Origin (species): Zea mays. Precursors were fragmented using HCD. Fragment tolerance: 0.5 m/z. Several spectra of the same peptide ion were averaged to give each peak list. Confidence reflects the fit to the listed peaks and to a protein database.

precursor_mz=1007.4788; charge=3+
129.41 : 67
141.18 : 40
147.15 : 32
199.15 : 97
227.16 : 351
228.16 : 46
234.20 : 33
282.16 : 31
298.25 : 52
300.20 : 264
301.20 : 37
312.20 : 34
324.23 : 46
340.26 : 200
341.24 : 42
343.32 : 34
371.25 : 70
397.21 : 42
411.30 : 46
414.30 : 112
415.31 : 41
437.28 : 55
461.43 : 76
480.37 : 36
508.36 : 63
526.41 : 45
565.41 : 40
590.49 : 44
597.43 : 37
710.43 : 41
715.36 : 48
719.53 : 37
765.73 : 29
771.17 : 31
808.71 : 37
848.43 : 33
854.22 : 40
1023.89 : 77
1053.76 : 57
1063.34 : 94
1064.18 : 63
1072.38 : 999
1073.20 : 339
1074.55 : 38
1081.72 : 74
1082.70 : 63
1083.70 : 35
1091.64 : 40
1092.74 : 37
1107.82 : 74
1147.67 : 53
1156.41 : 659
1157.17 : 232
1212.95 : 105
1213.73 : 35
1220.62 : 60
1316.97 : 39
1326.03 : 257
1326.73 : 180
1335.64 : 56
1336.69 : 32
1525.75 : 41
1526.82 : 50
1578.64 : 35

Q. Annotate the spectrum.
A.
mz,ion
147.15,y1
234.20,y2
282.16,b3-H2O
300.20,b3
371.25,b4
461.43,y5
590.49,y6
597.43,b6
710.43,b7
719.53,y7
848.43,y8
1063.34,y19-H2O²⁺
1072.38,y19²⁺
1074.55,y10-NH3
1091.64,y10
1156.41,y21²⁺
1212.95,y22²⁺
1220.62,y11
1326.03,y24²⁺
1335.64,y12
1336.69,y12 isotope
1578.64,y14

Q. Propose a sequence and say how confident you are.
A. ADLAPEIPAPPEIKQDDEENEEEGGLSK
Reliability: almost certain

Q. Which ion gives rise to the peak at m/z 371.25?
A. m/z 371.25: b4, the first 4 residues (ADLA), charge 1+.

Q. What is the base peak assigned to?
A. The peak at m/z 1072.38 belongs to y19²⁺, i.e. the last 19 residues (PPEIKQDDEENEEEGGLSK), charge 2+.

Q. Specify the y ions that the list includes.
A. y1, y2, y5, y6, y7, y8, y10, y11, y12, y14, y19, y21, y22 and y24.